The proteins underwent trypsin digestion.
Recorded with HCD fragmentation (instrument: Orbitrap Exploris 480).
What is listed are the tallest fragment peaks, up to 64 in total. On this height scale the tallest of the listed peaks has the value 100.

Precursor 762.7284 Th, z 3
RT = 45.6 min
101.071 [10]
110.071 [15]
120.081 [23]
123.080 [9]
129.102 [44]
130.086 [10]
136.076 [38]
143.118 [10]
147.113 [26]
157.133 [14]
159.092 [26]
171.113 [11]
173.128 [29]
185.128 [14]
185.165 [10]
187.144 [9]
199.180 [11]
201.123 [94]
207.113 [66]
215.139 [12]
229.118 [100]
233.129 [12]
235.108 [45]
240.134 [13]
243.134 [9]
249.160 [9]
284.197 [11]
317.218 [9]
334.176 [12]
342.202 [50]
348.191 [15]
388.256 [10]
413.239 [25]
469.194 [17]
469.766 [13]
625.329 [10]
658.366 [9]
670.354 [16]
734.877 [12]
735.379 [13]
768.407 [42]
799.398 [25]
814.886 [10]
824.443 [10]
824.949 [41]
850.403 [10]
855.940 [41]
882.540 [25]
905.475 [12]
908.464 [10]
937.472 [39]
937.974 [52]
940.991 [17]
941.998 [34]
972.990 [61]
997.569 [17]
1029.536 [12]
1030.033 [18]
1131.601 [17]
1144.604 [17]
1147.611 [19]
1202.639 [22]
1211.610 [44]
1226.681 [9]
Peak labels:
immonium H	110.071
y1-H2O	129.102
y1-NH3	130.086
immonium Y	136.076
int AV-CO	143.118
y1	147.113
int IA-CO	157.133
int AV	171.113
int IA	185.128
a2	201.123
int AY-CO	207.113
int LE-CO	215.139
b2	229.118
int AY	235.108
int LE	243.134
y3	317.218
b3	342.202
int IAY	348.191
y4	388.256
b4	413.239
y12 2+	670.354
y13 2+	734.877
y13 2+ 13C	735.379
y14 2+	799.398
y15 2+	855.940
y16-CH4SO 2+	905.475
y16 2+	937.472
y16 2+ 13C	937.974
y17-CH4SO 2+	940.991
y17 2+	972.990
y18 2+	1029.536
y18 2+ 13C	1030.033
y11-CH4SO	1147.611
y11	1211.610
Match: DLIAYLEEKPEM(+15.99)AEHLAAVK - 0.99
Mods: oxidation on M12
Precursor mass error: +0.9 ppm
Cleavages seen: 11 of 19
Precursor neutral mass: 2285.163 Da